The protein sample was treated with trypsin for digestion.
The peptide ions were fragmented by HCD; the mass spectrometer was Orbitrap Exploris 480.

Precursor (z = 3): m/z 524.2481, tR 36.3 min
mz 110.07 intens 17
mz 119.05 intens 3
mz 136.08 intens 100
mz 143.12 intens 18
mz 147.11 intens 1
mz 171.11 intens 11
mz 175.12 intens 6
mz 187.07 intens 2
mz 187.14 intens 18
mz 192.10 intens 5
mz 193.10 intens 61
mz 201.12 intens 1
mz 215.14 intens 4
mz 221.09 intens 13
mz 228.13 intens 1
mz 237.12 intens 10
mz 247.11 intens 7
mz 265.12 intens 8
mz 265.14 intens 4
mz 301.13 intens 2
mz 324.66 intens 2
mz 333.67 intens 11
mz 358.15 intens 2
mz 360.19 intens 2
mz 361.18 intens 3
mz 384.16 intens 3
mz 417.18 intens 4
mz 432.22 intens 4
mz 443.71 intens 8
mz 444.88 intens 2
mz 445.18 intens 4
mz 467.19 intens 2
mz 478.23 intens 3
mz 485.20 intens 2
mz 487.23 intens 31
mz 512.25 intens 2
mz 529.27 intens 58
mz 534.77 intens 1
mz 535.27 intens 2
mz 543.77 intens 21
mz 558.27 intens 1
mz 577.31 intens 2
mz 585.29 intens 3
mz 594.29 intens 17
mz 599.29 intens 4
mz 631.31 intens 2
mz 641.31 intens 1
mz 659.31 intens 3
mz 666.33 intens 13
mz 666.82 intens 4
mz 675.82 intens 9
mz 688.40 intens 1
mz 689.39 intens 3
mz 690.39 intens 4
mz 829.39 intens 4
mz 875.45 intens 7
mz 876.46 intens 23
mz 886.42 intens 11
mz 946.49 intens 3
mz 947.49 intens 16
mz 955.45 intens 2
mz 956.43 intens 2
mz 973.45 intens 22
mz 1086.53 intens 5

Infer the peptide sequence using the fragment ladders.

In neutral form, the 3+ precursor at m/z 524.2481 has a mass of 1569.722 Da.

From the C-terminus, the y series, with water plus one proton (19.018) as its origin:
y1 175.12: +156.10 = R
y ion 361.18: +186.06 = a gap that could be W, or A + D, or E + G
y ion 432.22: +71.04 = A
y ion 529.27: +97.05 = P
y ion 666.33: +137.06 = H
y ion 829.39: +163.06 = Y
y ion 886.42: +57.03 = G
y ion 973.45: +87.03 = S
y ion 1086.53: +113.08 = L/I
The whole peptide (MH+) lies 484.20 above the last y ion, matching unidentified residues

b ions read from the N-terminal end; the starting point is a proton (1.007):
b2 221.09: +220.08 = a gap that could be G + Y
b3 384.16: +163.07 = Y
b4 485.20: +101.04 = T

Combined: {220.08}YTLSGYHPA{186.06}R. These steps give only the mass of each gap. I and L are not distinguished.

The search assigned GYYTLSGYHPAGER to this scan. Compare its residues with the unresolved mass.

The gap of 220.08 is GY, calculated 220.085.
The gap of 186.06 is GE, calculated 186.064.
Whole peptide: calculated 1569.721 Da, measured 1569.722.

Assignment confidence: 99%
Fragment assignments: 136.08 [imm. Y]; 193.10 [a2]; 529.27 [y5]; 487.23 [y9++]; 973.45 [y9]; 543.77 [y10++]; 187.14 [int. TL-CO]; 594.29 [y11++]; 110.07 [imm. H]; 666.33 [y6]; 221.09 [b2]; 886.42 [y8]; 333.67 [y6++]; 237.12 [int. YT-CO]; 675.82 [y12++]; 443.71 [y8++]; 265.12 [int. YT]; 247.11 [int. YT-H2O]; 175.12 [y1]; 1086.53 [y10]; 215.14 [int. TL]; 829.39 [y7]; 432.22 [y4]; 666.82 [y12-H2O++]; 265.14 [y5++]; 585.29 [y11-H2O++]; 478.23 [y9-H2O++]; 361.18 [y3]; 384.16 [b3]; 301.13 [int. YH]; 467.19 [b4-H2O]; 512.25 [y5-NH3]; 187.07 [int. GE]; 358.15 [int. GYH]; 485.20 [b4]; 324.66 [y6-H2O++]; 201.12 [int. LS]; 534.77 [y10-H2O++]